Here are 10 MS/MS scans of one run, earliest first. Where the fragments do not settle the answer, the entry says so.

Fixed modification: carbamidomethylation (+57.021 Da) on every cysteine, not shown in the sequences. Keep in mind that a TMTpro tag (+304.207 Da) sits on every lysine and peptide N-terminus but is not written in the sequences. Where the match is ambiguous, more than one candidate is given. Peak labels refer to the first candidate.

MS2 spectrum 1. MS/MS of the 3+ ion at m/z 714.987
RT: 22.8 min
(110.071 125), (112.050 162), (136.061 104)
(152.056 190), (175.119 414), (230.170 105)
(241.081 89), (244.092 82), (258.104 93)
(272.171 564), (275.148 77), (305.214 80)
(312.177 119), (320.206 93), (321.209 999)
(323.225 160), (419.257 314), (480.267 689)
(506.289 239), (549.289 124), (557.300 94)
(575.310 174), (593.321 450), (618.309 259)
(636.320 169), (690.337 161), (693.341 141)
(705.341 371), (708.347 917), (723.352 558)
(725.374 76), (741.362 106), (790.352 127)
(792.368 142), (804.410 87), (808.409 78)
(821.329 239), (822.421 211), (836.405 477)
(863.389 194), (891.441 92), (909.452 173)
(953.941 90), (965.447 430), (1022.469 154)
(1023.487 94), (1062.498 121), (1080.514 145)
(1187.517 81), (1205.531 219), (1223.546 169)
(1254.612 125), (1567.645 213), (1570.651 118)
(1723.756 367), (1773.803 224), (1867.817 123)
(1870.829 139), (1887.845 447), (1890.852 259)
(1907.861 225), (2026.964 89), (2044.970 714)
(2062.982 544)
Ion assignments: [(175.119, "y1"), (312.177, "y2"), (480.267, "y4"), (821.329, "y7"), (419.257, "b1"), (506.289, "b2"), (593.321, "b3"), (708.347, "b4"), (836.405, "b5"), (965.447, "b6"), (1022.469, "b7"), (1223.546, "b9"), (549.289, "y5-H3PO4"), (275.148, "y5-H3PO4++"), (636.320, "y6-H3PO4"), (723.352, "y7-H3PO4"), (822.421, "y8-H3PO4"), (909.452, "y9-H3PO4"), (1023.487, "y10-H3PO4"), (1080.514, "y11-H3PO4"), (575.310, "b3-H2O"), (690.337, "b4-H2O"), (1205.531, "b9-H2O"), (808.409, "a5"), (244.092, "int. DQ"), (110.071, "H immonium"), (305.214, "intact tag")]
Candidates: {"NSSDQEGNSVSSS(ph)PAHR": "confident, 99%"}

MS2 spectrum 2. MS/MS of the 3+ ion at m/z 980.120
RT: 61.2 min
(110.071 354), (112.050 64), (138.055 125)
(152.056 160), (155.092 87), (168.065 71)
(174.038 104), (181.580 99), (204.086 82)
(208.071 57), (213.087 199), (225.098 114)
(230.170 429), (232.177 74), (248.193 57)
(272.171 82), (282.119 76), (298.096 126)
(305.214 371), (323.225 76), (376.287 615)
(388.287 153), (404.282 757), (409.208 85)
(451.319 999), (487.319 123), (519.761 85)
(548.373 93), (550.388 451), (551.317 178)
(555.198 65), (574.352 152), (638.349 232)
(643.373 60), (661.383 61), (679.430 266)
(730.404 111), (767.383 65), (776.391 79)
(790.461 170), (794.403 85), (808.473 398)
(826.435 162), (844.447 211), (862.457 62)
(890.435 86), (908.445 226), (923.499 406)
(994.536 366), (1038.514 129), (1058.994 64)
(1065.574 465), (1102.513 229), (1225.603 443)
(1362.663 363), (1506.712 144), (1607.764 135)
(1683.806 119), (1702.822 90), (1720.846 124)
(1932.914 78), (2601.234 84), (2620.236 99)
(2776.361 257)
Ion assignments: [(451.319, "y1"), (550.388, "y2"), (679.430, "y3"), (808.473, "y4"), (923.499, "y5"), (994.536, "y6"), (1065.574, "y7"), (1225.603, "y8"), (1362.663, "y9"), (1506.712, "y11"), (1607.764, "y12"), (1720.846, "y13"), (1932.914, "y15"), (404.282, "b1"), (551.317, "b2"), (638.349, "b3"), (790.461, "y4-H2O"), (1702.822, "y13-H2O"), (1058.994, "y17-NH3++"), (487.319, "b2-CH4SO"), (574.352, "b3-CH4SO"), (794.403, "b5-H3PO4"), (908.445, "b6-H3PO4"), (376.287, "a1"), (213.087, "int. PD"), (225.098, "int. SH"), (282.119, "int. GSH"), (298.096, "int. HC"), (110.071, "H immonium"), (305.214, "intact tag")]
Candidates: {"VM(ox)SS(ph)SNPDLTGSHCAADEEVK": "possible, 50%", "VM(ox)SSS(ph)NPDLTGSHCAADEEVK": "possible, 45%"}

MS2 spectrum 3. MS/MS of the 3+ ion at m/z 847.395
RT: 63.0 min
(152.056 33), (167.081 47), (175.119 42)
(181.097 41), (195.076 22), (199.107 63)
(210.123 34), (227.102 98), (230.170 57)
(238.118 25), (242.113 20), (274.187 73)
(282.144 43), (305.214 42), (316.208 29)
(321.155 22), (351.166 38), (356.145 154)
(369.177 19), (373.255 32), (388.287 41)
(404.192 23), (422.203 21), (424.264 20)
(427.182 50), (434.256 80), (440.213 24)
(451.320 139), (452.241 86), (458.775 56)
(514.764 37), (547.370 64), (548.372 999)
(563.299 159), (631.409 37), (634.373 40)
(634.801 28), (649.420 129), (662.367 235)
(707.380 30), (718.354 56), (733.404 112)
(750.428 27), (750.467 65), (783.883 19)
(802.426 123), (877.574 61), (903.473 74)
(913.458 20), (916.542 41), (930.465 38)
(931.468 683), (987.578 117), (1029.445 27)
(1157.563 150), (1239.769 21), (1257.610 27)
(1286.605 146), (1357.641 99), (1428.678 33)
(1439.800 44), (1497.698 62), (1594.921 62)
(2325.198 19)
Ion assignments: [(451.320, "y1"), (548.372, "y2"), (649.420, "y3"), (750.467, "y4"), (424.264, "y5++"), (434.256, "b1"), (563.299, "b2"), (662.367, "b3"), (733.404, "b4"), (1029.445, "b6"), (631.409, "y3-H2O"), (316.208, "y3-H2O++"), (916.542, "y6-H3PO4"), (458.775, "y6-H3PO4++"), (987.578, "y7-H3PO4"), (634.801, "y9-NH3++"), (707.380, "y11-H3PO4++"), (802.426, "b5-H3PO4"), (931.468, "b6-H3PO4"), (1157.563, "b8-H3PO4"), (1286.605, "b9-H3PO4"), (1357.641, "b10-H3PO4"), (1428.678, "b11-H3PO4"), (634.373, "a3"), (181.097, "int. PT-H2O"), (199.107, "int. PT"), (227.102, "int. EP"), (356.145, "int. EPE"), (427.182, "int. PEEA"), (305.214, "intact tag")]
Candidates: {"EEVAS(ph)EPEEAAS(ph)PTTPK": "confident, 99%"}

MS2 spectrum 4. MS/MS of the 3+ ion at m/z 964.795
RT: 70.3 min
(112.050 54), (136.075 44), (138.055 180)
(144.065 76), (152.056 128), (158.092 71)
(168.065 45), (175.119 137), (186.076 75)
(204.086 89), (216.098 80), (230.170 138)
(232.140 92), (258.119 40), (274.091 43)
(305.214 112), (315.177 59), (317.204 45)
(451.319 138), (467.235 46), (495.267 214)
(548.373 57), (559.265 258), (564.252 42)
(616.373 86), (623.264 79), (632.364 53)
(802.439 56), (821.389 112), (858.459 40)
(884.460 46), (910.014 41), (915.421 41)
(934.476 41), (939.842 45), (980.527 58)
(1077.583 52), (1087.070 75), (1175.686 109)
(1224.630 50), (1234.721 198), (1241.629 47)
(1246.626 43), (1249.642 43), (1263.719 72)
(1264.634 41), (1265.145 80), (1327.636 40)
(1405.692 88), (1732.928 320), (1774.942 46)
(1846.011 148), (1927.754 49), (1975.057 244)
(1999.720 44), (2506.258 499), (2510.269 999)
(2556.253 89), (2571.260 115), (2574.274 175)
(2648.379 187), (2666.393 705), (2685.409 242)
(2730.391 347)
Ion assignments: [(175.119, "y1"), (232.140, "y2"), (623.264, "y5"), (317.204, "b3++"), (1175.686, "b8"), (1732.928, "b14"), (1846.011, "b15"), (1975.057, "b16"), (158.092, "y1-NH3"), (315.177, "y3-CH4SO"), (559.265, "y5-CH4SO"), (616.373, "b3-NH3"), (858.459, "b14-NH3++"), (305.214, "intact tag")]
Candidates: {"TARPFGIQSPGTSQIEQS(ph)PM(ox)M(ox)GR": "probable, 90%"}

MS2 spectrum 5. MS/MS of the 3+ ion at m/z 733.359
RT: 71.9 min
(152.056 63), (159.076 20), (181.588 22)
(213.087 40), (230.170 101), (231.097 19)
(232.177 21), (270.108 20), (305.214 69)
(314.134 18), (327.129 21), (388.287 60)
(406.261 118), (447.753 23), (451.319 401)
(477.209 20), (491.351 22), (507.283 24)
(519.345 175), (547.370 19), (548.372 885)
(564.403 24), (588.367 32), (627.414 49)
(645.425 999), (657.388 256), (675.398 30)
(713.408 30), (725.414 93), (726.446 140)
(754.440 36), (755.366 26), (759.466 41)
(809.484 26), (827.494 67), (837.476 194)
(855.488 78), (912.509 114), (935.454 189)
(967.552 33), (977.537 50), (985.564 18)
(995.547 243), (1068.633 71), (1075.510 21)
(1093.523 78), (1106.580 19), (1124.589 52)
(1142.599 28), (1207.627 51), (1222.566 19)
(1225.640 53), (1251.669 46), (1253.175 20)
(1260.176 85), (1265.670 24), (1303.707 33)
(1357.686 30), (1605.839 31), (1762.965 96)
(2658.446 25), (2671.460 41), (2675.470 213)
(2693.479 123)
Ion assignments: [(451.319, "y1"), (548.372, "y2"), (645.425, "y3"), (759.466, "y4"), (406.261, "b1"), (519.345, "b2"), (627.414, "y3-H2O"), (588.367, "b3-H2O"), (675.398, "b4-H3PO4"), (755.366, "b4-H2O"), (491.351, "a2"), (159.076, "int. TG"), (213.087, "int. TE-H2O"), (231.097, "int. TE"), (305.214, "intact tag")]
Candidates: {"TLSS(ph)PTGTET(ph)NPPK": "unlikely, 25%", "TLSS(ph)PTGT(ph)ETNPPK": "unlikely, 25%", "TLSS(ph)PT(ph)GTETNPPK": "unlikely, 15%", "TLS(ph)SPTGTET(ph)NPPK": "unlikely, 10%", "other": "unlikely, 25%"}

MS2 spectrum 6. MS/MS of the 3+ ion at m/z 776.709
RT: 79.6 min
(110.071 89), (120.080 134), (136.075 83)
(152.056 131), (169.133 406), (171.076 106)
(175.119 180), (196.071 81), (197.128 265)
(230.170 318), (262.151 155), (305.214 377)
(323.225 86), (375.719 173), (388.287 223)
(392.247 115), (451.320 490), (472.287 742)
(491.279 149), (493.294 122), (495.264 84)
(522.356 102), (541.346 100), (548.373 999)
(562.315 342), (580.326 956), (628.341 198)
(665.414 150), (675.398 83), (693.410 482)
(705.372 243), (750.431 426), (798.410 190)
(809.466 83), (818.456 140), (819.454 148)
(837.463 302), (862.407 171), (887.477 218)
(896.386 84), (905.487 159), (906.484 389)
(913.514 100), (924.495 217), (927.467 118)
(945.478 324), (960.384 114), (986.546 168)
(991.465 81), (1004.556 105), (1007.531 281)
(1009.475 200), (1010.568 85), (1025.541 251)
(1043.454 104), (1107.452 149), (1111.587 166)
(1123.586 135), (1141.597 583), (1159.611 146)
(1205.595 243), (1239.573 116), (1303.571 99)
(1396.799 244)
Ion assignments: [(175.119, "y1"), (262.151, "y2"), (472.287, "y4"), (960.384, "y8"), (1107.452, "y9"), (1303.571, "y11"), (392.247, "b1"), (493.294, "b2"), (580.326, "b3"), (693.410, "b4"), (750.431, "b5"), (837.463, "b6"), (924.495, "b7"), (1025.541, "b8"), (628.341, "y6-H3PO4"), (862.407, "y8-H3PO4"), (896.386, "y8-CH4SO"), (1009.475, "y9-H3PO4"), (1043.454, "y9-CH4SO"), (1205.595, "y11-H3PO4"), (1239.573, "y11-CH4SO"), (562.315, "b3-H2O"), (675.398, "b4-H2O"), (819.454, "b6-H2O"), (906.484, "b7-H2O"), (1007.531, "b8-H2O"), (665.414, "a4"), (809.466, "a6"), (169.133, "int. PV-CO"), (197.128, "int. PV"), (120.080, "F immonium"), (305.214, "intact tag")]
Candidates: {"STSIGSSTPVFSM(ox)SS(ph)PISR": "likely, 80%", "STSIGSSTPVFSM(ox)S(ph)SPISR": "unlikely, 15%"}

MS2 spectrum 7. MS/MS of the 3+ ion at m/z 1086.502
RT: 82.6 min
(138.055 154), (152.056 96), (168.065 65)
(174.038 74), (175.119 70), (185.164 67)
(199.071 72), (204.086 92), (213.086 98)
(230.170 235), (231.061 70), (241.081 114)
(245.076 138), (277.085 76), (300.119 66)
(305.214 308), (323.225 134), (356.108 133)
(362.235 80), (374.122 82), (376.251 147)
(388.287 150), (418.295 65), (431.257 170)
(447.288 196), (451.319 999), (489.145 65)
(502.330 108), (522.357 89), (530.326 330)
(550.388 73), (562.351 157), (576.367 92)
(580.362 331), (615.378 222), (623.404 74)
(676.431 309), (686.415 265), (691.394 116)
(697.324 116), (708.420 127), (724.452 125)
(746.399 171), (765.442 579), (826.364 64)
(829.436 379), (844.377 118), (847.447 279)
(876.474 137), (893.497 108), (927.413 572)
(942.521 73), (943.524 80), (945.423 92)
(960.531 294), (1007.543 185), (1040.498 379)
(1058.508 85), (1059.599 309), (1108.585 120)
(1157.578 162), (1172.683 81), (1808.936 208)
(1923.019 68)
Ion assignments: [(451.319, "y1"), (580.362, "y2"), (708.420, "y3"), (765.442, "y4"), (893.497, "y5"), (1007.543, "y6"), (1108.585, "y7"), (362.235, "b1"), (844.377, "b5"), (945.423, "b6"), (1058.508, "b7"), (1157.578, "b8"), (562.351, "y2-H2O"), (691.394, "y3-NH3"), (876.474, "y5-NH3"), (431.257, "b2-H3PO4"), (530.326, "b3-H3PO4"), (697.324, "b4-H2O"), (746.399, "b5-H3PO4"), (826.364, "b5-H2O"), (847.447, "b6-H3PO4"), (927.413, "b6-H2O"), (960.531, "b7-H3PO4"), (1040.498, "b7-H2O"), (1059.599, "b8-H3PO4"), (1172.683, "b9-H3PO4"), (231.061, "int. DD"), (245.076, "int. DE"), (277.085, "int. M(ox)E"), (356.108, "int. DEE-H2O"), (374.122, "int. DEE"), (489.145, "int. DDEE"), (305.214, "intact tag")]
Candidates: {"GS(ph)VSETIVIDDEEDM(ox)ETNQGQEK": "confident, 99%"}

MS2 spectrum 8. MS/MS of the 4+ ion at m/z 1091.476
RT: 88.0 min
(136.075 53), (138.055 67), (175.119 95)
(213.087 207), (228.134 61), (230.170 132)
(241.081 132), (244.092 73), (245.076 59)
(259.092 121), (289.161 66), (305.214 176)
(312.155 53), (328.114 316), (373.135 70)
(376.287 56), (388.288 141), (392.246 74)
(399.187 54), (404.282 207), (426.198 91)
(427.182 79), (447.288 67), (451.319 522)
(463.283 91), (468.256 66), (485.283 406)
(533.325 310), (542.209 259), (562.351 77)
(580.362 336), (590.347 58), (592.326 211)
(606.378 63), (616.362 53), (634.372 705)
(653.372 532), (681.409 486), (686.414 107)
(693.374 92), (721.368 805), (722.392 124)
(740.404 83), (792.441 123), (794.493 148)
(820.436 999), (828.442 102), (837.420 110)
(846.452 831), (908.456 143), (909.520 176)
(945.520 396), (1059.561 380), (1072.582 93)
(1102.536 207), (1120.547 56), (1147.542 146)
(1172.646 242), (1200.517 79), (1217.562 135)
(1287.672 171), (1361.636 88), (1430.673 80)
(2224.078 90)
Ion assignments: [(451.319, "y1"), (580.362, "y2"), (681.409, "y3"), (794.493, "y4"), (909.520, "y5"), (1072.582, "y6"), (392.246, "b1"), (463.283, "b2"), (592.326, "b3"), (721.368, "b4"), (820.436, "b5"), (1147.542, "b8"), (1361.636, "b10"), (562.351, "y2-H2O"), (693.374, "a4"), (792.441, "a5"), (312.155, "int. VPD"), (328.114, "int. PDD"), (427.182, "int. VPDD"), (542.209, "int. PDDVD"), (136.075, "Y immonium"), (305.214, "intact tag")]
Candidates: {"SAEEVPDDVDMEGNKES(ph)DDS(ph)DEEYDLTEK": "probable, 85%", "other": "unlikely, 15%"}

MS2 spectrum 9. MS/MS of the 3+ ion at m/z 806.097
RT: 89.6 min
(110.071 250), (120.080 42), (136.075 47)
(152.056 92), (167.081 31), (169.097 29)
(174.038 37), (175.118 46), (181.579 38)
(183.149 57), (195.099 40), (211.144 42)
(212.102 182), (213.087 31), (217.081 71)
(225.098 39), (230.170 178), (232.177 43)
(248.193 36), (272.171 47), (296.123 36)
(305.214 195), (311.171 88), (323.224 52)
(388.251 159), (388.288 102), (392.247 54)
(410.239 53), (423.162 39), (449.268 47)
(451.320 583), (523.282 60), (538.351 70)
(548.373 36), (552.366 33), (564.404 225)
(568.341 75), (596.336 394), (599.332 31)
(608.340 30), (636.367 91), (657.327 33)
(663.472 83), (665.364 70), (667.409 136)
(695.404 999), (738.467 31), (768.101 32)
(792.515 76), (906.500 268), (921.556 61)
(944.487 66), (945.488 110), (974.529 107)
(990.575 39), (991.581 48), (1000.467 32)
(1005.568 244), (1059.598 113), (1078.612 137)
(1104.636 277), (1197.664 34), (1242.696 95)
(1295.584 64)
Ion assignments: [(451.320, "y1"), (564.404, "y2"), (663.472, "y3"), (792.515, "y4"), (921.556, "y5"), (392.247, "b1"), (449.268, "b2"), (596.336, "b3"), (695.404, "b4"), (906.500, "b6"), (1005.568, "b7"), (1104.636, "b8"), (388.251, "y4-NH3++"), (990.575, "y6-H3PO4"), (568.341, "a3"), (667.409, "a4"), (212.102, "int. PN"), (225.098, "int. HS"), (311.171, "int. VPN"), (410.239, "int. VPNV"), (110.071, "H immonium"), (120.080, "F immonium"), (305.214, "intact tag"), (991.581, "y6-H3PO4 13C")]
Candidates: {"SGFVPNVVHSS(ph)EEVIK": "likely, 65%", "SGFVPNVVHS(ph)SEEVIK": "unlikely, 30%"}

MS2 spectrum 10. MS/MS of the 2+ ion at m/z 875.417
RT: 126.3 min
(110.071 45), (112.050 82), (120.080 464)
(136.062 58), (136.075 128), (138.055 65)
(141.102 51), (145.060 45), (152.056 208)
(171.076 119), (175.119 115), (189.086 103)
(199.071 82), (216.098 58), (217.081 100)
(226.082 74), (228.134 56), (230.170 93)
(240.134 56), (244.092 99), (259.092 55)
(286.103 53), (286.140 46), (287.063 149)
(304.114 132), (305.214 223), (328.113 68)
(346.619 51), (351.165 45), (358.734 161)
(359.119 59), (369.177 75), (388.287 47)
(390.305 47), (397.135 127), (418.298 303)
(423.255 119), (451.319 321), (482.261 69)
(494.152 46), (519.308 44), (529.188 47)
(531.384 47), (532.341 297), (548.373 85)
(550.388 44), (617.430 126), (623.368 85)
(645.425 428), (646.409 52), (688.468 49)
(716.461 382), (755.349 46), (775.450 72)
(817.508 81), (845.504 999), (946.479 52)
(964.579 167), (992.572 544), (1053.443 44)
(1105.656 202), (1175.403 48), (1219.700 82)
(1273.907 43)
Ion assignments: [(287.063, "y2"), (418.298, "b1"), (532.341, "b2"), (645.425, "b3"), (716.461, "b4"), (845.504, "b5"), (992.572, "b6"), (1105.656, "b7"), (1219.700, "b8"), (189.086, "y2-H3PO4"), (304.114, "y3-H3PO4"), (390.305, "a1"), (617.430, "a3"), (688.468, "a4"), (817.508, "a5"), (964.579, "a6"), (216.098, "int. NE-CO"), (226.082, "int. NE-H2O"), (228.134, "int. NL"), (244.092, "int. NE"), (359.119, "int. NED"), (120.080, "F immonium"), (305.214, "intact tag")]
Candidates: {"LNLAEFLNEDT(ph)S": "likely, 65%", "LNLAEFLNEDTS(ph)": "unlikely, 35%"}

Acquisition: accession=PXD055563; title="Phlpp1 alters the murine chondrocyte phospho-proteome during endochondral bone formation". The material is from Mus musculus. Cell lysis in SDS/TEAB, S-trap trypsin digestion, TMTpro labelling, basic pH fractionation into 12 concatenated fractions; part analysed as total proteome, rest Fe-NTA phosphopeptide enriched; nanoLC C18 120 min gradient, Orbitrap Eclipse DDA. The sample: material: chondrocytes; extract: phosphopeptide enriched (Fe-NTA); fraction: 02. The sample was digested using trypsin.